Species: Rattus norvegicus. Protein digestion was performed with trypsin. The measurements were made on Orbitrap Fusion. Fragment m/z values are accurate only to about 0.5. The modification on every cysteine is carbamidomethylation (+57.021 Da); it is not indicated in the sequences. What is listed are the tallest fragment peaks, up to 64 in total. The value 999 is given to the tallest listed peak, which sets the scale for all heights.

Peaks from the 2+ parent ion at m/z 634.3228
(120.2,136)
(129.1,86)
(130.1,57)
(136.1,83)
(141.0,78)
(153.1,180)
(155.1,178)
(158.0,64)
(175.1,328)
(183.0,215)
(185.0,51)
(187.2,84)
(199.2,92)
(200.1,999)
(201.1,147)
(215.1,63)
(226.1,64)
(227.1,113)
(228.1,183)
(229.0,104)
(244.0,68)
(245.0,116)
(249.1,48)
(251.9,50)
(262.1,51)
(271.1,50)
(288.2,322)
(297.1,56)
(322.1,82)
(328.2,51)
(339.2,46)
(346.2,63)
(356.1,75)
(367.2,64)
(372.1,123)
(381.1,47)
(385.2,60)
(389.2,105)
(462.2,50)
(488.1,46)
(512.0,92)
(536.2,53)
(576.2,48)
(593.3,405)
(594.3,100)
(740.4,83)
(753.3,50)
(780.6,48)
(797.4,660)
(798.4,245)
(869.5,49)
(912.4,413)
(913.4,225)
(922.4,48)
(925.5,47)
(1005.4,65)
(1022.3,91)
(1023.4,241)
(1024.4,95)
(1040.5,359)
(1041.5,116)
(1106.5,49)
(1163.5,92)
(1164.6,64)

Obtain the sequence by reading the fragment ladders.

Charge 2+ and m/z 634.3228 put the neutral mass of the precursor at 1266.631 Da.

y series, C-terminal end first, starting from the mass of water plus a proton (19.018):
y1 175.1: +156.1 = R
y2 288.2: +113.1 = L/I
y3 389.2: +101.0 = T
y4 536.2: +147.0 = F
y5 593.3: +57.1 = G
y6 740.4: +147.1 = F
y7 797.4: +57.0 = G
y8 912.4: +115.0 = D
y9 1040.5: +128.1 = K/Q
The whole peptide (MH+) lies 227.1 above the last y ion, matching a gap (could be A + R, or K/Q + V, or L/I + N, in either order)

We read the b series from the N-terminus, starting from a proton (1.007):
b2 228.1: +227.1 = a gap (could be A + R, or K/Q + V, or L/I + N, in either order)
b3 356.1: +128.0 = K/Q

Reading, N- to C-terminus: [227.1](K/Q)DGFGFTLR (unresolved stretches are given as masses). Any L could be I.

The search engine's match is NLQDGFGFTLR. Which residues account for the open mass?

- NL: calculated 227.127, observed 227.1
Calculated mass 1266.636 Da; observed 1266.631 Da.

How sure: 99%
Peak labels: {"y1-NH3": 158.0, "y1": 175.1, "a2": 200.1, "b2": 228.1, "y2-NH3": 271.1, "y2": 288.2, "y5 2+": 297.1, "a3": 328.2, "b3-NH3": 339.2, "b3": 356.1, "y3-NH3": 372.1, "y3": 389.2, "y4": 536.2, "y5-NH3": 576.2, "y5": 593.3, "y5 M+1": 594.3, "y6": 740.4, "y7": 797.4, "y7 M+1": 798.4, "y8": 912.4, "y8 M+1": 913.4, "y9-NH3": 1023.4, "y9-NH3 M+1": 1024.4, "y9": 1040.5, "y9 M+1": 1041.5}